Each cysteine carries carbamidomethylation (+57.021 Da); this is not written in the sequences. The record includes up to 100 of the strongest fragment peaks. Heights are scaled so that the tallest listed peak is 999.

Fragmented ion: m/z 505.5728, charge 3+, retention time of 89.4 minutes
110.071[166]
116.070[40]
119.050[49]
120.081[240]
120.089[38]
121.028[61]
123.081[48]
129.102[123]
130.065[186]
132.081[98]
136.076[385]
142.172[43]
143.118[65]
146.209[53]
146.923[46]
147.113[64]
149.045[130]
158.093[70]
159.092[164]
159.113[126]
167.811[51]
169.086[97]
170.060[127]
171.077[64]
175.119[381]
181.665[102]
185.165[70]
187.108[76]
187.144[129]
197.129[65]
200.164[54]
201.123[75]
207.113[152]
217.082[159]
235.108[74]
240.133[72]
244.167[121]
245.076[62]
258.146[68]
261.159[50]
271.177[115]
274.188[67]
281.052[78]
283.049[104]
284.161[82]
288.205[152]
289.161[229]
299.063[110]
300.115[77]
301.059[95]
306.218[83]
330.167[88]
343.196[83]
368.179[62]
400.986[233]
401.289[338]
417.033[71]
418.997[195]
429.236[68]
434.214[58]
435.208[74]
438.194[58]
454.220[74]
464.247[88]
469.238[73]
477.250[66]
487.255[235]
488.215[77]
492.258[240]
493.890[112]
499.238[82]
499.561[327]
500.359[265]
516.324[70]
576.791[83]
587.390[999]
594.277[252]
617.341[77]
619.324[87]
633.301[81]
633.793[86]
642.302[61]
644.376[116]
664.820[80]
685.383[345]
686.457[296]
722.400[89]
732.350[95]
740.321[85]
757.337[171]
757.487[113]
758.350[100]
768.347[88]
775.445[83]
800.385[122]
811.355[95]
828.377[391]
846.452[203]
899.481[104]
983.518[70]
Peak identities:
mz,ion
110.071,H immonium
158.093,y1-NH3
159.092,W immonium
175.119,y1
217.082,a2
245.076,b2
274.188,y2
492.258,y8^2+
516.324,y4
576.791,y9-NH3^2+
644.376,y5
846.452,y7
983.518,y8
Best hit: DETWHAMQELVR - very high, 99%
Formula: C65H99N19O21S | Theoretical neutral mass: 1513.6984 Da | Precursor error: -1.2 ppm | Cleavages seen: 7 of 11 | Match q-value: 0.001

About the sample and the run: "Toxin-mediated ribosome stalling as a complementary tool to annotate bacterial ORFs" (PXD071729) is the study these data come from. Origin (species): Mycobacterium tuberculosis H37Rv. Enzyme used for proteolysis: trypsin. Instrument of acquisition: Orbitrap Eclipse.